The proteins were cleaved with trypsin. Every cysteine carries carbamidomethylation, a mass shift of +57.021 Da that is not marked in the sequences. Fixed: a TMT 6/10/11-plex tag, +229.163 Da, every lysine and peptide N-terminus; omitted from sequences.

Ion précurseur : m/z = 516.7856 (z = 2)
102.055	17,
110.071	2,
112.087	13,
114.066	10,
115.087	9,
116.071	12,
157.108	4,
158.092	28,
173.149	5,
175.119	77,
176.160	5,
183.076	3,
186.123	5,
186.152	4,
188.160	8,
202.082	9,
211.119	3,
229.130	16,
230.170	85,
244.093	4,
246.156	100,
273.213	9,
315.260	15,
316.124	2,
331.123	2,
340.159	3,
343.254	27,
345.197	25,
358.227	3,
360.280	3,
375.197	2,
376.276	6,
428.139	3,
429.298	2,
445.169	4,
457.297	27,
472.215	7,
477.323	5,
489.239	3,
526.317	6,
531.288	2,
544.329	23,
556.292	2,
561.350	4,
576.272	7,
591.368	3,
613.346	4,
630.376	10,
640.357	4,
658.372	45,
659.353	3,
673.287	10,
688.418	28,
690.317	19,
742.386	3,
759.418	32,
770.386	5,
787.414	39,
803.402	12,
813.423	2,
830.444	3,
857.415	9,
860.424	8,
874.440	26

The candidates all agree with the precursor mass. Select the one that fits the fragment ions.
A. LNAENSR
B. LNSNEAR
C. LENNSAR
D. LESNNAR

B
Matches (b and y ions) = 5 for A, 11 for B, 5 for C and 5 for D.

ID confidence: very strong, 98%
Ions assigned:
m/z 175.119: y1
m/z 246.156: y2
m/z 375.197: y3
m/z 489.239: y4
m/z 576.272: y5
m/z 690.317: y6
m/z 343.254: b1
m/z 457.297: b2
m/z 544.329: b3
m/z 658.372: b4
m/z 787.414: b5
m/z 157.108: y1-H2O
m/z 158.092: y1-NH3
m/z 229.130: y2-NH3
m/z 472.215: y4-NH3
m/z 673.287: y6-NH3
m/z 526.317: b3-H2O
m/z 640.357: b4-H2O
m/z 770.386: b5-NH3
m/z 315.260: a1
m/z 429.298: a2
m/z 630.376: a4
m/z 759.418: a5
m/z 202.082: internal NS
m/z 244.093: internal NE
m/z 316.124: internal NSN
m/z 331.123: internal SNE
m/z 445.169: internal NSNE
m/z 102.055: imm. E
m/z 112.087: imm. R-NH3
m/z 230.170: whole tag